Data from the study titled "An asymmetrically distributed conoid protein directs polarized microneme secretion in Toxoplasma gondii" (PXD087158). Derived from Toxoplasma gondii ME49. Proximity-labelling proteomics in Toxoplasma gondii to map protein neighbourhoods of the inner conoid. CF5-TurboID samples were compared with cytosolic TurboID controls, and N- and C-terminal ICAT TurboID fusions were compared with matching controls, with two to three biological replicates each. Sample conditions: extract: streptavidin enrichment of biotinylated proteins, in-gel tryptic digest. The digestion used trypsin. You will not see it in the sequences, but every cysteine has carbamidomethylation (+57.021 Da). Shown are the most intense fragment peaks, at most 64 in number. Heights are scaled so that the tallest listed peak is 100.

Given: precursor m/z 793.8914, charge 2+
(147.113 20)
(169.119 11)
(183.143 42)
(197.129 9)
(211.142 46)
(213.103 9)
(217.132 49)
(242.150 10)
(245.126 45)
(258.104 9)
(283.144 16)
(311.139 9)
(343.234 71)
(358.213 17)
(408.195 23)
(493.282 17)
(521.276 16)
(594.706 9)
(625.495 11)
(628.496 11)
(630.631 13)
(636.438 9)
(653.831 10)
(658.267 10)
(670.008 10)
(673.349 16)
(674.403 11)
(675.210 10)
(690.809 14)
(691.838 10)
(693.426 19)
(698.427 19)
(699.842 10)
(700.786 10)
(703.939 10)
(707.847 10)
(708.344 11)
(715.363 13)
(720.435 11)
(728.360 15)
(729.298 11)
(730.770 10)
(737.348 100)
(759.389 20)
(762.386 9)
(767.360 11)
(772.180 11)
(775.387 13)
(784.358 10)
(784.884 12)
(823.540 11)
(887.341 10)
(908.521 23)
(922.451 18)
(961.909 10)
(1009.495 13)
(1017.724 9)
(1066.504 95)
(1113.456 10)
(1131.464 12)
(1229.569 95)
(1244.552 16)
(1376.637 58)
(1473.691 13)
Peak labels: 147.11 y1 +K, 343.23 y3 +PV, 759.39 y7, 922.45 y8 +Y, 1066.50 y10 +GS, 1229.57 y11 +Y, 1376.64 y12 +F, 1473.69 y13 +P, 737.35 y13^2, 211.14 b2 +IP, 358.21 b3 +F, 521.28 b4 +Y, 1244.55 b11, 493.28 a4, 784.88 p-18^2, 197.13 int. PV, 283.14 int. FY-28, 311.14 int. FY, 408.20 int. PFY
Proposed peptide: IPFYGSYTEADPVK, 0.99
Theoretical neutral mass: 1585.7664 Da
Precursor error: +1.1 ppm
Cleavages seen: 8 of 13
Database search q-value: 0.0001
Source protein: signal-recognition-particle GTPase (TGME49_313100, A0A125YIZ8)
Observed mass: 1585.768 Da